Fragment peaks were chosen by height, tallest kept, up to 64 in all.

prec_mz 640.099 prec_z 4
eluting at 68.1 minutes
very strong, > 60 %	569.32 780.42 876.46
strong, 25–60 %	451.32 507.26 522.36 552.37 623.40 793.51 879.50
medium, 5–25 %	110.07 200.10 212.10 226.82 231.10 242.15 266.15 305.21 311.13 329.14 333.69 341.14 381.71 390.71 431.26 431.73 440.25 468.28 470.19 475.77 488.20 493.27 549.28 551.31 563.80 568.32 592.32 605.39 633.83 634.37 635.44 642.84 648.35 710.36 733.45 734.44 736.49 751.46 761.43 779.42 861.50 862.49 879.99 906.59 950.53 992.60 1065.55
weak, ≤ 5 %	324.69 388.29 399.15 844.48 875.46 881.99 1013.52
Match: [TMTpro]-YTPNVADATEAQIQQATK[TMTpro] [99%]
PTMs: a TMTpro tag on the N-terminus and a TMTpro tag on K18; Cleavages seen: 10 of 17; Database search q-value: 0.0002; Residues the ladder does not order: P3-N4, V5-A6, A8-Q12, I13-Q14
Explained peaks: 451.32 y1, 552.37 y2, 623.40 y3, 751.46 y4, 992.60 y6, 468.28 b1, 569.32 b2, 780.42 b4, 950.53 b6, 1065.55 b7, 605.39 y3-H2O, 733.45 y4-H2O, 734.44 y4-NH3, 861.50 y5-H2O, 862.49 y5-NH3, 431.26 y5-H2O^2, 551.31 b2-H2O, 200.10 internal AQ, 212.10 internal PN, 231.10 internal TE, 242.15 internal QI, 311.13 internal EAQ-H2O, 329.14 internal EAQ, 305.21 cleaved tag
Probably mixed in: [TMTpro]-DEVIDHLGTIAK[TMTpro], charge 3, m/z 640.37; its peaks: 522.36 y2, 549.28 b2, 635.44 y3, 648.35 b3, 736.49 y4, 761.43 b4, 793.51 y5, 876.46 b5, 906.59 y6, 1013.52 b6

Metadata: Protease: trypsin. Acquisition was done on Orbitrap Fusion Lumos.